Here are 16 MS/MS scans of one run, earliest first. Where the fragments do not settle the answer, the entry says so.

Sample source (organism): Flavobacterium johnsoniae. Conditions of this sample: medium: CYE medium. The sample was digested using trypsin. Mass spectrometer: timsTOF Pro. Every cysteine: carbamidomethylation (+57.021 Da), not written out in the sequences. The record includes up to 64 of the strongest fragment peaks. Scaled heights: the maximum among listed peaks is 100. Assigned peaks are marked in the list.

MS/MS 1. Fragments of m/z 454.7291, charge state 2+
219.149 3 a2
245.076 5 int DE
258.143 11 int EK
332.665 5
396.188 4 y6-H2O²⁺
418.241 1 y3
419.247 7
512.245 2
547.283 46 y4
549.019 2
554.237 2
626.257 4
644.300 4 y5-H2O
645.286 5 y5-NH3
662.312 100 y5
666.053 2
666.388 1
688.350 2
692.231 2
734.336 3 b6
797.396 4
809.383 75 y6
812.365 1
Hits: {"VFDEKDR": "near certain, 99%"}
Elemental formula: C39H61N11O14
Bonds covered: 5 of 6
Residues the ladder does not order: K5-D6

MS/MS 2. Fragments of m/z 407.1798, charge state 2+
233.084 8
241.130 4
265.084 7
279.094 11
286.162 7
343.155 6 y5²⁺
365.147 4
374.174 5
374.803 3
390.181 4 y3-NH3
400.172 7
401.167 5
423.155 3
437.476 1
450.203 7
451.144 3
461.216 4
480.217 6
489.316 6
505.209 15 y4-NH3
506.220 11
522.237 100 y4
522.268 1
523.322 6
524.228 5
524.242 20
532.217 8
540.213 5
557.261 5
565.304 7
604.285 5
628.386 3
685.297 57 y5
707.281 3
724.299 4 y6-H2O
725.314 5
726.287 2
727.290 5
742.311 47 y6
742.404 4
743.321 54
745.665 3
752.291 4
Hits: {"AGYDMTR": "very likely, 90%"}
Elemental formula: C33H52N10O12S
Bonds covered: 3 of 6
Residues the ladder does not order: D4-R7

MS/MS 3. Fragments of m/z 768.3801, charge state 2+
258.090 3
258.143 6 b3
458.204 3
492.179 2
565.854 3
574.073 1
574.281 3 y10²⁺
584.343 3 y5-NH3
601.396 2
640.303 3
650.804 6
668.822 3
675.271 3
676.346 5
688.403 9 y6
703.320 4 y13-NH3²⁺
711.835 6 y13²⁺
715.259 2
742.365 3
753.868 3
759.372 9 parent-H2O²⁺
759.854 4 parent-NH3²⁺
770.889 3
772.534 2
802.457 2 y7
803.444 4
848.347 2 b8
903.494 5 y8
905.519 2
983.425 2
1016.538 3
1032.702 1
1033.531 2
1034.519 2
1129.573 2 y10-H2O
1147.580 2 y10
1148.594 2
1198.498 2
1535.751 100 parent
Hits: {"LSGMDETNSNALKR": "very likely, 90%"}
Elemental formula: C61H106N20O24S
Bonds covered: 6 of 13
Residues the ladder does not order: S2-G3, D5-E6, S9-R14

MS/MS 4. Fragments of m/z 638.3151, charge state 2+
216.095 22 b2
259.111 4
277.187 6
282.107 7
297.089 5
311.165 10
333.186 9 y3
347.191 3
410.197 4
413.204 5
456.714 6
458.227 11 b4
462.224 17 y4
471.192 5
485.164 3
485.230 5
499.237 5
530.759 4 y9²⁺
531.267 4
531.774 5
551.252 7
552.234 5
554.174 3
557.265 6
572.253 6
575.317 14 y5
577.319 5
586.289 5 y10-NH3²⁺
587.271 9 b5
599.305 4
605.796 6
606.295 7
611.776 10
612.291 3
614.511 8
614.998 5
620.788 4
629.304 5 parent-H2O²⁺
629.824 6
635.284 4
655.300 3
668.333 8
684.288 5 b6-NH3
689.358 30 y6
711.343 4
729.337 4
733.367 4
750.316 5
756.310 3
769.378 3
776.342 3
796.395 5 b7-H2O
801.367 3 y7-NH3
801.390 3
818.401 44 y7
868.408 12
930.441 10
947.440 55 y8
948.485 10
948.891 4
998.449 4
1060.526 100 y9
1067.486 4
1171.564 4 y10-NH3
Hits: {"SQLEENLEASR": "near certain, 99%"}
Elemental formula: C51H86N16O22
Bonds covered: 7 of 10
Residues the ladder does not order: S1-Q2, A9-R11

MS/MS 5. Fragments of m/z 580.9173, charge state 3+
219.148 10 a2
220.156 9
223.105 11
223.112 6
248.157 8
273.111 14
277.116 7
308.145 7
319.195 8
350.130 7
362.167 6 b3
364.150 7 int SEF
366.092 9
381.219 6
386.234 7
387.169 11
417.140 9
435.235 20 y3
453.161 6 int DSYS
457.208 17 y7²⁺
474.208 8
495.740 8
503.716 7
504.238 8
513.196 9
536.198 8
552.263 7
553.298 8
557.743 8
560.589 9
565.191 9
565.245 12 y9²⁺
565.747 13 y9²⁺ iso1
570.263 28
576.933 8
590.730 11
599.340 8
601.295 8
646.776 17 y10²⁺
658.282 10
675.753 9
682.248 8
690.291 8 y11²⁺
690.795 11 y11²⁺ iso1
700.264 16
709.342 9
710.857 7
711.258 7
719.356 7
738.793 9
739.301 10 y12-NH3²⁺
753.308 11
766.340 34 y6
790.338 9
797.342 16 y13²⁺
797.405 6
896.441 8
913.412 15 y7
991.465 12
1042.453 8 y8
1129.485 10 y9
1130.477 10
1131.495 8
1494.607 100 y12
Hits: {"FVDSYSEFTDDKCK": "near certain, 99%"}
Elemental formula: C76H109N17O28S
Bonds covered: 9 of 13
Residues the ladder does not order: T9-D11, K12-K14

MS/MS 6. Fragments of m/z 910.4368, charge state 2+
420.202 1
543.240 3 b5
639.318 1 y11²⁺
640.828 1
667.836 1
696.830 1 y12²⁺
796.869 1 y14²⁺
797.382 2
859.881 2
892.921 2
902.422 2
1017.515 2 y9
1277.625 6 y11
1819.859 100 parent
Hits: {"INAEDPYNDFRPSPGK": "very likely, 90%"}
Elemental formula: C80H118N22O27
Bonds covered: 4 of 15
Residues the ladder does not order: I1-N2, A3-E4, P6-Y7, N8-K16

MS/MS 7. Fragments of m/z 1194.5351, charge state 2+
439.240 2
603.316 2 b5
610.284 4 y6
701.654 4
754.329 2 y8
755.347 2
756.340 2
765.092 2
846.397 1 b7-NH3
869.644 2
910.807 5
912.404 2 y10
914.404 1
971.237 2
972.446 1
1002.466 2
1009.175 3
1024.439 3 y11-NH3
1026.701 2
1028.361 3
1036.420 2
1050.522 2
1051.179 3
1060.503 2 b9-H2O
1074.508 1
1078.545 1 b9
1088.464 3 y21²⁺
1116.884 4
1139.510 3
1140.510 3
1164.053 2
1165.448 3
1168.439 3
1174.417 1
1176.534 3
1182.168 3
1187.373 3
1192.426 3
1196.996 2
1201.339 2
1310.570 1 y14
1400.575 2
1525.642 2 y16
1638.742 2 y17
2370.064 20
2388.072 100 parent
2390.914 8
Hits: {"VIENFM(+15.99)IQSGDPEGTGSGDAGYK": "very likely, 90%"}
Elemental formula: C101H154N26O39S
Bonds covered: 8 of 22
Residues the ladder does not order: V1-I2, E3-F5, Q8-S9, G10-E13, G14-T15, G16-S17, G18-K23

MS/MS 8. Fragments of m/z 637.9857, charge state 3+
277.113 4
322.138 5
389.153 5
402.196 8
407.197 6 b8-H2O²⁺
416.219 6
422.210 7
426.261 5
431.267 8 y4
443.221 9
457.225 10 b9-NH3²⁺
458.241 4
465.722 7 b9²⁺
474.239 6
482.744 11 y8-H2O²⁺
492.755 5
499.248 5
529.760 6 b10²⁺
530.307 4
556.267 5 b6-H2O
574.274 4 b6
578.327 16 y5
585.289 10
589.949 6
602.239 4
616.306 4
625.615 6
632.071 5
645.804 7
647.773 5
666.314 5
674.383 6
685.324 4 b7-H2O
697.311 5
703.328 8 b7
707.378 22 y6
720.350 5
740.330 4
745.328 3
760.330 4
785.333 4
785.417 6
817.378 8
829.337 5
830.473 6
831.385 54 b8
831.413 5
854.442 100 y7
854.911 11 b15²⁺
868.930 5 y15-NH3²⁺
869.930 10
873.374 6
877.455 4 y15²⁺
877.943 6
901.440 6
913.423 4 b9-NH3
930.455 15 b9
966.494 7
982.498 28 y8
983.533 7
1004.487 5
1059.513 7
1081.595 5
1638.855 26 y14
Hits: {"SADTKAEQVQFEFNIGK": "near certain, 99%"}
Elemental formula: C84H130N22O29
Bonds covered: 11 of 16
Residues the ladder does not order: S1-A2, T4-A6, N14-I15, G16-K17

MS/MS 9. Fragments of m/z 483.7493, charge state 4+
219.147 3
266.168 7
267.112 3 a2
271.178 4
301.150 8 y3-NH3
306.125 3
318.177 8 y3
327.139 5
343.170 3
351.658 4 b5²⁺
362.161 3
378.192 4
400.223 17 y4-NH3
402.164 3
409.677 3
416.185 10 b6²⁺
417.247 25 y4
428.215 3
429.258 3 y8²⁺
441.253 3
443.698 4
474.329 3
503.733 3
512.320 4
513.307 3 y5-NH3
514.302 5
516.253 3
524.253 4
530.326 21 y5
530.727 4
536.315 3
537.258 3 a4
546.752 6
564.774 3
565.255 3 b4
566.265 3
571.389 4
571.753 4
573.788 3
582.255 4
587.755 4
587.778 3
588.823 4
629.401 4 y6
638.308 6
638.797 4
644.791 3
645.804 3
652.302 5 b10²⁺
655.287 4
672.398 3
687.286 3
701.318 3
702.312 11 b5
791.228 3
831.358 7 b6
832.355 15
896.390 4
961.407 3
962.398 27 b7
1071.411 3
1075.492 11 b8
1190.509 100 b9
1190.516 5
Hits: {"MYNRHEMLDIVIVNGK": "near certain, 99%"}
Elemental formula: C84H138N24O24S2
Bonds covered: 10 of 15
Residues the ladder does not order: M1-R4, N14-K16

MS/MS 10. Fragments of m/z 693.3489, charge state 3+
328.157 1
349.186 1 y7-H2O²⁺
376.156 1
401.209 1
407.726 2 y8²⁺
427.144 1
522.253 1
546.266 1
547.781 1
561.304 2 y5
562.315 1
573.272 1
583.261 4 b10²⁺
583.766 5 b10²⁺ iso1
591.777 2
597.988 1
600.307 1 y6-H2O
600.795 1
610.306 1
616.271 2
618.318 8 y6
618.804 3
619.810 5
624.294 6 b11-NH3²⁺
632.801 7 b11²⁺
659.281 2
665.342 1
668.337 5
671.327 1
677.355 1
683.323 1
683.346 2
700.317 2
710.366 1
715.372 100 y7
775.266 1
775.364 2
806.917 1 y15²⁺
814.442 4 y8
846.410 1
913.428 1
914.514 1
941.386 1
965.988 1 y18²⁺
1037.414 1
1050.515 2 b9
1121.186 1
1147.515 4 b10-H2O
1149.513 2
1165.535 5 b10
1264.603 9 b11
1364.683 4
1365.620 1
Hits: {"FGFNNLKNDDVVPGSGLER": "very likely, 90%"}
Elemental formula: C91H140N26O30
Bonds covered: 8 of 18
Residues the ladder does not order: G2-N4, N5-D9, S15-R19

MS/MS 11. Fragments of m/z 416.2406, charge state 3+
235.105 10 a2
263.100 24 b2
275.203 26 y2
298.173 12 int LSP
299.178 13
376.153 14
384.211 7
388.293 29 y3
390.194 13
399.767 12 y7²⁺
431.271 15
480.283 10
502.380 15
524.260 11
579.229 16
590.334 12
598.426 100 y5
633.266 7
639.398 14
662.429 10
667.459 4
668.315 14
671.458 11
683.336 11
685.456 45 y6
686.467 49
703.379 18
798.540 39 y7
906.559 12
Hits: {"DFADLSPLIKK": "near certain, 99%"}
Elemental formula: C58H95N13O17
Bonds covered: 6 of 10
Residues the ladder does not order: D1-F2, A3-D4, P7-L8

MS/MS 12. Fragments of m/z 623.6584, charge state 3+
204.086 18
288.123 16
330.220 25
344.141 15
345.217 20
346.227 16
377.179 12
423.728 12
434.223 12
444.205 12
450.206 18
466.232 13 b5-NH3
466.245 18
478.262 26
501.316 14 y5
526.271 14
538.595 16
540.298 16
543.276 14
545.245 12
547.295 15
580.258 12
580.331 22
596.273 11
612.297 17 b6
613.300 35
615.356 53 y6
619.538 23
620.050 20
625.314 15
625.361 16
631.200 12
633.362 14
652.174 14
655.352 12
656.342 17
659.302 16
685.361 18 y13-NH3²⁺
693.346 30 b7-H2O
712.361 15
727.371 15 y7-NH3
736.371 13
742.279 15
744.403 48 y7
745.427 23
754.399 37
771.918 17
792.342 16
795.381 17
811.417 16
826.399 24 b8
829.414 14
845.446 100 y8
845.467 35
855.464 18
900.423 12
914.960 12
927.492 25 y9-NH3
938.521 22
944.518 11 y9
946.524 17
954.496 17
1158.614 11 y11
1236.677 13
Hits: {"GNPTIEVDVVTENGVLGR": "very likely, 90%"}
Elemental formula: C79H133N23O29
Bonds covered: 8 of 17
Residues the ladder does not order: G1-E6, G14-R18

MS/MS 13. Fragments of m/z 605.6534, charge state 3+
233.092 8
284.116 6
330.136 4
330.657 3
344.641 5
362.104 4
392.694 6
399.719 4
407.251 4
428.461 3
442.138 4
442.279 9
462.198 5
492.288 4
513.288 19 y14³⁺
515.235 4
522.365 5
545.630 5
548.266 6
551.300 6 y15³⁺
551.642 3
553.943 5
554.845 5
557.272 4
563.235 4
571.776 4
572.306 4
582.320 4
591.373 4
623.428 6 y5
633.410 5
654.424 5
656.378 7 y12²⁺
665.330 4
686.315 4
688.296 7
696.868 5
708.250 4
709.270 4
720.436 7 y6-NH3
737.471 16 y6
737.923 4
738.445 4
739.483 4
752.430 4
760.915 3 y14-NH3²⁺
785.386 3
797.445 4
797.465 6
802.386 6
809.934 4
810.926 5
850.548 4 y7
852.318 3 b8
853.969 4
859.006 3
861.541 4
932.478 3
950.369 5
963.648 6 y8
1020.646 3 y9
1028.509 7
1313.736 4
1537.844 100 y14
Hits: {"YNPEGM(+15.99)SGIINIILHK": "very likely, 90%"}
Elemental formula: C81H131N21O24S
Bonds covered: 8 of 15
Residues the ladder does not order: P3-E4, G5-S7, I12-K16

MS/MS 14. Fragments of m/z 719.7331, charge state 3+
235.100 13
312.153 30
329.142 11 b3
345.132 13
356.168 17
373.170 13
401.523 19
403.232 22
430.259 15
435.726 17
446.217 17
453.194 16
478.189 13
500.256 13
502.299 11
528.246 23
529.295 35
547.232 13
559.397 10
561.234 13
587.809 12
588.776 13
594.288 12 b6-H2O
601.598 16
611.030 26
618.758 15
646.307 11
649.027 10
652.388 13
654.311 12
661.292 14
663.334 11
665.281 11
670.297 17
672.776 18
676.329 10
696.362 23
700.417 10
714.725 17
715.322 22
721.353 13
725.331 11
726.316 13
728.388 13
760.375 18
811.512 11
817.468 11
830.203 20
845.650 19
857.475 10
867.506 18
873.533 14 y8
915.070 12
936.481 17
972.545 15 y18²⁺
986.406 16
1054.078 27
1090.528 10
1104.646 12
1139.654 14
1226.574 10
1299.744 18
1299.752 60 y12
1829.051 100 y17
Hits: {"VNDPVSFVPVTELSDKGIIK": "toss-up, 60%"}

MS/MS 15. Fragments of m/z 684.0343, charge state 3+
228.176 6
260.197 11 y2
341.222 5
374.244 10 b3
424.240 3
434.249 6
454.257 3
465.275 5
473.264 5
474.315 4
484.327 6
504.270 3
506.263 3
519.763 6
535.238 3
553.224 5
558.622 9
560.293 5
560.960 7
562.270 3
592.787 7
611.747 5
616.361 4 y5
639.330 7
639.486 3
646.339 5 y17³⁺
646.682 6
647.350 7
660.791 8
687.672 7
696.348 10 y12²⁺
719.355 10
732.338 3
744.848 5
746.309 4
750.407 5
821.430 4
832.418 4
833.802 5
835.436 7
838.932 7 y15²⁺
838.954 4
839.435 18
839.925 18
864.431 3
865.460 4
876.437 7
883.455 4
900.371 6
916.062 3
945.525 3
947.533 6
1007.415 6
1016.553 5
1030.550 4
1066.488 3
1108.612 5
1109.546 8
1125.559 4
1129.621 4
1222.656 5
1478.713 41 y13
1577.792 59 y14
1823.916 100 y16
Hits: {"LLFVVSDSAQKDMENLLK": "very likely, 90%"}
Elemental formula: C91H152N22O29S
Bonds covered: 8 of 17
Residues the ladder does not order: D7-M13, E14-L16, L17-K18

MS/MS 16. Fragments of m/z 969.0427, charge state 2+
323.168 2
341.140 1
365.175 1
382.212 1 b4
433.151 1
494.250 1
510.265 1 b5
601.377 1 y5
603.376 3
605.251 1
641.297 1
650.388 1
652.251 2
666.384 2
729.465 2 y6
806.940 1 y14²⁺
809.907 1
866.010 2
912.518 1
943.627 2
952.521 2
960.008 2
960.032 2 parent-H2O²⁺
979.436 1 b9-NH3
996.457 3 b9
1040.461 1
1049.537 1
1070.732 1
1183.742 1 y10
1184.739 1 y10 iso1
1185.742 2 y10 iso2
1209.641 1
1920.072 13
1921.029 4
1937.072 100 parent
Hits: {"NPLGQEDIEIVKEIIAR": "very likely, 90%"}
Elemental formula: C85H145N23O28
Bonds covered: 7 of 16
Residues the ladder does not order: N1-L3, E6-D7, I8-E9, I10-V11, E13-R17